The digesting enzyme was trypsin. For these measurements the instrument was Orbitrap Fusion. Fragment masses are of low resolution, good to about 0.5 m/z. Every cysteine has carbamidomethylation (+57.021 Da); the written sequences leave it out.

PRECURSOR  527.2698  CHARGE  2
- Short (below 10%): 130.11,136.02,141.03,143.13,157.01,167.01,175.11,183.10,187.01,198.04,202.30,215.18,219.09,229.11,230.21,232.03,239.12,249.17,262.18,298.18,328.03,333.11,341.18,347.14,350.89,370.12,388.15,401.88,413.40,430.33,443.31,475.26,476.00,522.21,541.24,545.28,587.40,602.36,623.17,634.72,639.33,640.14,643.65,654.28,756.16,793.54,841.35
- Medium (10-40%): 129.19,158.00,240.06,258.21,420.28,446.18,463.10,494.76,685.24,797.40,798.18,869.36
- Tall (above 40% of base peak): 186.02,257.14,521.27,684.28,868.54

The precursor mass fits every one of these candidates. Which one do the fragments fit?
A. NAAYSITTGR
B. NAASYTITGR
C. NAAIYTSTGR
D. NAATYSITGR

Answer: C

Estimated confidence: very high
Fragment assignments:
m/z 175.11: y(1)
m/z 232.03: y(2)
m/z 333.11: y(3)
m/z 420.28: y(4)
m/z 521.27: y(5)
m/z 684.28: y(6)
m/z 797.40: y(7)
m/z 868.54: y(8)
m/z 186.02: b(2)
m/z 257.14: b(3)
m/z 370.12: b(4)
m/z 157.01: y(1)-18
m/z 215.18: y(2)-17
m/z 239.12: b(3)-18
m/z 240.06: b(3)-17
m/z 158.00: a(2)
m/z 229.11: a(3)
m/z 136.02: Imm-Y
m/z 522.21: y(5)+i
m/z 685.24: y(6)+i
m/z 869.36: y(8)+i